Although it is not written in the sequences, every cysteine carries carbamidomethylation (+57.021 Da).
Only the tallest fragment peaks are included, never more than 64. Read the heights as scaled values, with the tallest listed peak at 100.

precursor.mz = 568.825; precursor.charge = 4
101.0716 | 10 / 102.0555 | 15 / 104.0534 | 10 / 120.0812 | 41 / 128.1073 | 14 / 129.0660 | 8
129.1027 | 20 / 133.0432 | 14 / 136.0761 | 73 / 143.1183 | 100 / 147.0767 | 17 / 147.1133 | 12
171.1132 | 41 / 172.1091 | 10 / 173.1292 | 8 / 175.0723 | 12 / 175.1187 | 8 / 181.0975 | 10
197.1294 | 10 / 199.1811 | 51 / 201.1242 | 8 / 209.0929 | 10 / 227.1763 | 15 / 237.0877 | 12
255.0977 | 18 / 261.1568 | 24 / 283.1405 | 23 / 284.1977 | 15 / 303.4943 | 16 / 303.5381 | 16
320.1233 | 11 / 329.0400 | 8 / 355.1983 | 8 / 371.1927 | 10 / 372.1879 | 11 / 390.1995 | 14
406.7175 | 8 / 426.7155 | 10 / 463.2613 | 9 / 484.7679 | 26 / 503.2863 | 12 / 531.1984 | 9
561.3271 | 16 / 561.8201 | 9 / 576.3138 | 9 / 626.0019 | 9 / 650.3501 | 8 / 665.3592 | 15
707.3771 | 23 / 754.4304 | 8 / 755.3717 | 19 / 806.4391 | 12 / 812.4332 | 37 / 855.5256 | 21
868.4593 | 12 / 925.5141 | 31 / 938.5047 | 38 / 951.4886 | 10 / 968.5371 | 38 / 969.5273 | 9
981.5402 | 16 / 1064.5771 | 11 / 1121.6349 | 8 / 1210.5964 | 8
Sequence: GLLISAIRDPDPVIFFENKK - 0.90
Modified residues: none
Formula: C106H170N26O29
Calculated monoisotopic mass: 2271.2627 Da
Share of listed intensity explained: 37%
Backbone bonds with an ion: 8 of 19
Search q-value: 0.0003
From protein: Alpha-ketoacid dehydrogenase subunit beta (KB449_10445, A0ABT6THG0)
Stretches of unproven order: G1-L2, S5-D11, P12-V13, F16-K19
Identified fragments:
101.0716 | 10 "unknown" / 102.0555 | 15 "immonium E" / 104.0534 | 10 "unknown" / 120.0812 | 41 "immonium F" / 128.1073 | 14 "unknown" / 129.0660 | 8 "unknown"
129.1027 | 20 "y1-H2O" / 133.0432 | 14 "unknown" / 136.0761 | 73 "unknown" / 143.1183 | 100 "a2" / 147.0767 | 17 "unknown" / 147.1133 | 12 "y1"
171.1132 | 41 "b2" / 172.1091 | 10 "unknown" / 173.1292 | 8 "unknown" / 175.0723 | 12 "unknown" / 175.1187 | 8 "unknown" / 181.0975 | 10 "unknown"
197.1294 | 10 "unknown" / 199.1811 | 51 "unknown" / 201.1242 | 8 "unknown" / 209.0929 | 10 "unknown" / 227.1763 | 15 "unknown" / 237.0877 | 12 "unknown"
255.0977 | 18 "unknown" / 261.1568 | 24 "unknown" / 283.1405 | 23 "unknown" / 284.1977 | 15 "b3" / 303.4943 | 16 "unknown" / 303.5381 | 16 "unknown"
320.1233 | 11 "unknown" / 329.0400 | 8 "unknown" / 355.1983 | 8 "unknown" / 371.1927 | 10 "unknown" / 372.1879 | 11 "ENK internal" / 390.1995 | 14 "unknown"
406.7175 | 8 "y6(2+)" / 426.7155 | 10 "unknown" / 463.2613 | 9 "y7(2+)" / 484.7679 | 26 "unknown" / 503.2863 | 12 "unknown" / 531.1984 | 9 "unknown"
561.3271 | 16 "y9(2+)" / 561.8201 | 9 "unknown" / 576.3138 | 9 "unknown" / 626.0019 | 9 "y16(3+)" / 650.3501 | 8 "unknown" / 665.3592 | 15 "y5"
707.3771 | 23 "unknown" / 754.4304 | 8 "unknown" / 755.3717 | 19 "unknown" / 806.4391 | 12 "unknown" / 812.4332 | 37 "y6" / 855.5256 | 21 "unknown"
868.4593 | 12 "unknown" / 925.5141 | 31 "y7" / 938.5047 | 38 "y16(2+)" / 951.4886 | 10 "unknown" / 968.5371 | 38 "unknown" / 969.5273 | 9 "unknown"
981.5402 | 16 "unknown" / 1064.5771 | 11 "unknown" / 1121.6349 | 8 "y9" / 1210.5964 | 8 "unknown"

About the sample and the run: The sample material stems from Cohnella sp. Sample details: strain: 56 VKM B-36720; genome: JAZDQE000000000; material: culture supernatant (secretome); extract: in-gel tryptic digest. The peptides come from proteins digested with trypsin. Note that the data were acquired on Q Exactive HF with HCD fragmentation.